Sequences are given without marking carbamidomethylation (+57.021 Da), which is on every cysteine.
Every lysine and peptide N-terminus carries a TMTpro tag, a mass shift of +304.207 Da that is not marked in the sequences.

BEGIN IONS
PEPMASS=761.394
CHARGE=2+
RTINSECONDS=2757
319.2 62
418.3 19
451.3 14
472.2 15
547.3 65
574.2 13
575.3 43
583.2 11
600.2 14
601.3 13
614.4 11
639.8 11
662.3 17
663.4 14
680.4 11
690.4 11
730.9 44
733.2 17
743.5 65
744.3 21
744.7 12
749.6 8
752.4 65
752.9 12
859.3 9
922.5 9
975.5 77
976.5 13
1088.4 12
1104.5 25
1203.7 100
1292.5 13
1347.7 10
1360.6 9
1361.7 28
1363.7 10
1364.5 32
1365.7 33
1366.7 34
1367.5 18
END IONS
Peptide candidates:
* LEGQQDIDGSR	0.99
Modified residues: only the fixed ones; Chemical formula: C56[13C]7H105N17[15N]2O24; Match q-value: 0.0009
Annotation: 319.2: y3, 662.3: y6, 1104.5: y10, 418.3: b1, 1203.7: b8, 1347.7: b10, 547.3: y5 or b2, 975.5: y9 or b6, 752.4: prec-18^2

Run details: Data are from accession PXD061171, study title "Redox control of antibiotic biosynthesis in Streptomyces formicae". Sample from Streptomyces formicae. Digestion was done with trypsin. Peptides were fragmented with CID and the spectra were recorded on Orbitrap Eclipse. Low-resolution MS/MS; allow 0.5 m/z on fragment masses.